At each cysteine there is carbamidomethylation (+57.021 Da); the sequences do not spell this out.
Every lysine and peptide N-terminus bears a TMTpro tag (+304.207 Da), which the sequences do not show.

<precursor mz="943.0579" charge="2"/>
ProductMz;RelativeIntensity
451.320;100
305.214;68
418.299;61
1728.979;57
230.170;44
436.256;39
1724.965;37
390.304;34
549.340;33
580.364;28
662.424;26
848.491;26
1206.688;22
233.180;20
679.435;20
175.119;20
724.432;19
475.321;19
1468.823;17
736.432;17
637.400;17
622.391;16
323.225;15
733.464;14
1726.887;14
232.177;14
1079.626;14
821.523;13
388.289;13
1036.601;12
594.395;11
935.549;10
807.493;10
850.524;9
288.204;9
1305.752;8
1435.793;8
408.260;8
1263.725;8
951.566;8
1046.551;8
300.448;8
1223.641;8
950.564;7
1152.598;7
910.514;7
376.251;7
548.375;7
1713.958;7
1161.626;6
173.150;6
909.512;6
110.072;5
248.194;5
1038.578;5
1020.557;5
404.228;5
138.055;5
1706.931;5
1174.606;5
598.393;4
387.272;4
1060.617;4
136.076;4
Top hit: IGFGGLTQQVEK
Reliability: 0.99
Precursor error: +2.5 ppm
Backbone bonds with an ion: 10 of 11
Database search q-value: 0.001
Measured neutral mass: 1884.101 Da
Cleavage: one end was not made by the enzyme
Residues whose order the peaks leave open: none
Fragment assignments: 451.320 (y1) | 305.214 (tag ion) | 418.299 (b1) | 390.304 (a1) | 580.364 (y2) | 1206.688 (b9) | 679.435 (y3) | 475.321 (b2) | 736.432 (b5) | 622.391 (b3) | 1036.601 (y6) | 594.395 (a3) | 935.549 (y5) | 807.493 (y4) | 1305.752 (b10) | 1263.725 (y9) | 951.566 (b7 isotope) | 950.564 (b7) | 1060.617 (b8-H2O)

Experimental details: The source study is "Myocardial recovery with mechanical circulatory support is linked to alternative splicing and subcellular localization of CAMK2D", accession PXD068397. Biological source: Homo sapiens. Protease: trypsin. Spectra from Q Exactive HF-X. Charge deconvolution was applied to those fragments whose charge was readable.